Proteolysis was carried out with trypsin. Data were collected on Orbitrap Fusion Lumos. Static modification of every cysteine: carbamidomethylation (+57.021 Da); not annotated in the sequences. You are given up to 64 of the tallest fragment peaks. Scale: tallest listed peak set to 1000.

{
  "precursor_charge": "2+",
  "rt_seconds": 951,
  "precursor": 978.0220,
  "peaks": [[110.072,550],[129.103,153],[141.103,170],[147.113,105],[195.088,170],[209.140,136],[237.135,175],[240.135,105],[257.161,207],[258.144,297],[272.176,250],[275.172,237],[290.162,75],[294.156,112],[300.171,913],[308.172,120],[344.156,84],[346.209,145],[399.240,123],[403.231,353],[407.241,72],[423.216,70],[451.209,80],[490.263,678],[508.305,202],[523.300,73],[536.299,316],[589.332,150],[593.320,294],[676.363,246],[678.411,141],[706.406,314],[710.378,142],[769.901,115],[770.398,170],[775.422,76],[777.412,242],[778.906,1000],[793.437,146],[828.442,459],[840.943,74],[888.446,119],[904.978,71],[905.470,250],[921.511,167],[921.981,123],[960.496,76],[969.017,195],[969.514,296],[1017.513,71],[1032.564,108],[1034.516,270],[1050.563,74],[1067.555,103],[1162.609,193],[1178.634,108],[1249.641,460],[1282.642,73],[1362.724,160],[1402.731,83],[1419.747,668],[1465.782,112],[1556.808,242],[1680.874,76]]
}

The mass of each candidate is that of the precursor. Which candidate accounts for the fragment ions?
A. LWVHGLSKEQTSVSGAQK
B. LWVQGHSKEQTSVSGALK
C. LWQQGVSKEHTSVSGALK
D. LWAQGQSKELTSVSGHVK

Answer A: LWVHGLSKEQTSVSGAQK.

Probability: 0.99
Interpreted peaks:
110.072  Imm-H
129.103  y1-18
147.113  y1
195.088  int. HG
209.140  int. VH-28
237.135  int. VH
257.161  y2-18
258.144  y2-17
272.176  a2
275.172  y2
294.156  int. VHG
300.171  b2
308.172  int. HGL
344.156  int. SGAQ
346.209  y3
399.240  b3
403.231  y4
407.241  int. VHGL
423.216  int. WVH
490.263  y5
508.305  a4
536.299  b4
589.332  y6
593.320  b5
676.363  y7
678.411  a6
706.406  b6
710.378  y14^2
769.901  y15-18^2
770.398  y15-17^2
775.422  b7-18
777.412  y8
778.906  y15^2
793.437  b7
828.442  y16^2
840.943  b16^2
888.446  y9-17
904.978  b17^2
905.470  y9
969.017  precursor-18^2
969.514  precursor-17^2
1032.564  b9-18
1034.516  y10
1162.609  y11
1178.634  b10
1249.641  y12
1362.724  y13
1402.731  y14-17
1419.747  y14
1465.782  b13
1556.808  y15
1680.874  b16